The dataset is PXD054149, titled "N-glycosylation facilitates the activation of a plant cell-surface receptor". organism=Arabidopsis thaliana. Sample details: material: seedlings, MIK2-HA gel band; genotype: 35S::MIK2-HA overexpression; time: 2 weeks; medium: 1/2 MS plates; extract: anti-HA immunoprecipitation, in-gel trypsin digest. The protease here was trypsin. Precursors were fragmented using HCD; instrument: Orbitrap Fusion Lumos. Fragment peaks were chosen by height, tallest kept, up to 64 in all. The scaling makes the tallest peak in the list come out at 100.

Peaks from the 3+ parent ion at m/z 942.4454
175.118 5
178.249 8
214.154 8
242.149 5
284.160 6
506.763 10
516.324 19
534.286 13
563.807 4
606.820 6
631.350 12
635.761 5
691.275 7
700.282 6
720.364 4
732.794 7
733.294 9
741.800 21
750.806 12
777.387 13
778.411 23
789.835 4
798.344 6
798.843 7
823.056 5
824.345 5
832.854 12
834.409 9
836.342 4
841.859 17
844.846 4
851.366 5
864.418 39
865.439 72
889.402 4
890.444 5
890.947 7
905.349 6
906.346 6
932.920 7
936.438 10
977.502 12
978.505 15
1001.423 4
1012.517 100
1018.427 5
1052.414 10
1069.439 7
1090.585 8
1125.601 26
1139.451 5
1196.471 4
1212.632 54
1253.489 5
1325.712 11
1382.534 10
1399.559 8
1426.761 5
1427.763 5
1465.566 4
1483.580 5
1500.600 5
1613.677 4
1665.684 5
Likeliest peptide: QIEEHTDSESGGETLSIFSFDGK[Carbamidomethyl]VR 0.70
Measured neutral mass: 2824.314 Da
Identified fragments:
* 175.12 = y1
* 214.15 = a2
* 242.15 = b2
* 506.76 = y8^2+
* 516.32 = y4
* 606.82 = y10^2+
* 631.35 = y5
* 635.76 = b12^2+
* 691.28 = b13-18^2+
* 700.28 = b13^2+
* 741.80 = b14-18^2+
* 750.81 = b14^2+
* 778.41 = y6
* 798.34 = b15-18^2+
* 798.84 = b15-18^2+ isotope
* 836.34 = b7-17
* 841.86 = b16-18^2+
* 936.44 = parent-18^3+
* 1012.52 = y8
* 1052.41 = b9-17
* 1069.44 = b9
* 1125.60 = y9
* 1139.45 = b10-17
* 1196.47 = b11-17
* 1212.63 = y10
* 1253.49 = b12-17
* 1325.71 = y11
* 1382.53 = b13-17
* 1399.56 = b13
* 1426.76 = y12
* 1427.76 = y12 isotope
* 1483.58 = b14-17
* 1500.60 = b14
* 1613.68 = b15